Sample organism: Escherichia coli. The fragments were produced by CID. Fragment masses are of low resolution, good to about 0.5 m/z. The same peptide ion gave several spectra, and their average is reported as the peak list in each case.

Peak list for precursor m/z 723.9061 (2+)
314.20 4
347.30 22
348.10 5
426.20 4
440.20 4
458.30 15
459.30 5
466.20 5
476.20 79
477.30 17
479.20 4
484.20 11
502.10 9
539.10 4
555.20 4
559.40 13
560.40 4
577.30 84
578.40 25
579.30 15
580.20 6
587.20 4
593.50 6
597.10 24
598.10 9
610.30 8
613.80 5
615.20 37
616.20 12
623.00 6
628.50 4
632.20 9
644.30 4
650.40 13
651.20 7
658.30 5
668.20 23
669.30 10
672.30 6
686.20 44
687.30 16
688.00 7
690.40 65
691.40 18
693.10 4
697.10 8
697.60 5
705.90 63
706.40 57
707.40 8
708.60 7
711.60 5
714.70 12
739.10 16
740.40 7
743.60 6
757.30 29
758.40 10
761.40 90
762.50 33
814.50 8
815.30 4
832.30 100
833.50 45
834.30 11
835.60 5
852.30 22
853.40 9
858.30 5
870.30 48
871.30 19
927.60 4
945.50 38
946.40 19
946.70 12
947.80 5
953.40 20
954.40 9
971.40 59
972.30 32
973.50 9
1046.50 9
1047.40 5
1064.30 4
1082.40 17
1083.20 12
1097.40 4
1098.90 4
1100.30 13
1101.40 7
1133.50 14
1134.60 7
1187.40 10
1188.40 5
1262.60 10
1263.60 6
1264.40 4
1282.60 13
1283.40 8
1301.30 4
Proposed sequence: ALESTLAAITESLK, secure
PTMs: none; Chemical formula: C63H111N15O23; Calculated monoisotopic mass: 1445.7977 Da; Matched intensity: 71%; Protein match: DNA-binding protein HU-alpha (hupA, P0ACF0); Organism: Escherichia coli; Order not fixed by the main ion series: A1-L2, L13-K14
Fragment ions: b3 (314.20) | y3 (347.30) | y4 (476.20) | y4 13C (477.30) | b5-H2O (484.20) | b5 (502.10) | y5 (577.30) | y5 13C (578.40) | a6 (587.20) | b6-H2O (597.10) | b6-H2O 13C (598.10) | b6 (615.20) | b6 13C (616.20) | a7 (658.30) | b7-H2O (668.20) | b7-H2O 13C (669.30) | y6-H2O (672.30) | b7 (686.20) | b7 13C (687.30) | y6 (690.40) | y6 13C (691.40) | precursor-H2O++ (714.70) | b8 (757.30) | b8 13C (758.40) | y7 (761.40) | y7 13C (762.50) | y8-H2O (814.50) | y8 (832.30) | b9-H2O (852.30) | b9-H2O 13C (853.40) | b9 (870.30) | b9 13C (871.30) | y9-H2O (927.60) | y9 (945.50) | y9 13C (946.40) | b10-H2O (953.40) | b10-H2O 13C (954.40) | b10 (971.40) | b10 13C (972.30) | y10 (1046.50) | y10 13C (1047.40) | b11-H2O (1082.40) | y11 (1133.50) | y11 13C (1134.60) | b12 (1187.40) | b12 13C (1188.40) | y12 (1262.60) | y12 13C (1263.60) | b13-H2O (1282.60) | b13-H2O 13C (1283.40)